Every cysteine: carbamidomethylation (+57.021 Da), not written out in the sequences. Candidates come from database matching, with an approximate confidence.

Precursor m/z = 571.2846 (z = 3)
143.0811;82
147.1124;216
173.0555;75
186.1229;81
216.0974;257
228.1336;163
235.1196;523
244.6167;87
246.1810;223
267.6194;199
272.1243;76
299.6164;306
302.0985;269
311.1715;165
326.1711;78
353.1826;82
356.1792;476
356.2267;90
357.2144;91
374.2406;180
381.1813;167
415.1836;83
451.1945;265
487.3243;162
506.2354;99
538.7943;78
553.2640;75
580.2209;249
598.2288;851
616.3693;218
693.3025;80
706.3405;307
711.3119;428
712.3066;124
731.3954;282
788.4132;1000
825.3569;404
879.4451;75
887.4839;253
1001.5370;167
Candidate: HPSEM[Oxidation]LNVGDEIQVK
Estimated confidence: high, 99%
Modified residues: oxidation on M5
Elemental formula: C72H118N20O26S
Monoisotopic mass: 1710.8247 Da
Mass error: +4.3 ppm
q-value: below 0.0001
Neutral mass: 1710.832 Da
Peaks accounted for:
- 147.1124: y1
- 173.0555: int GD
- 228.1336: int LN
- 235.1196: b2
- 246.1810: y2
- 272.1243: int VGD
- 299.6164: b5++
- 302.0985: int GDE
- 356.2267: y3-H2O
- 357.2144: y3-NH3
- 374.2406: y3
- 415.1836: int GDEI
- 451.1945: b4
- 487.3243: y4
- 580.2209: b5-H2O
- 598.2288: b5
- 616.3693: y5
- 693.3025: b6-H2O
- 711.3119: b6
- 731.3954: y6
- 788.4132: y7
- 825.3569: b7
- 887.4839: y8
- 1001.5370: y9

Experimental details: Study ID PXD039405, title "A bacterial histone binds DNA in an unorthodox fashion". Sample details: organism: Bdellovibrio bacteriovorus; material: cells; extract: whole cell extract; method: Q Exactive, HCD, 120 min gradient. The peptides come from proteins digested with trypsin. Fragmented by HCD.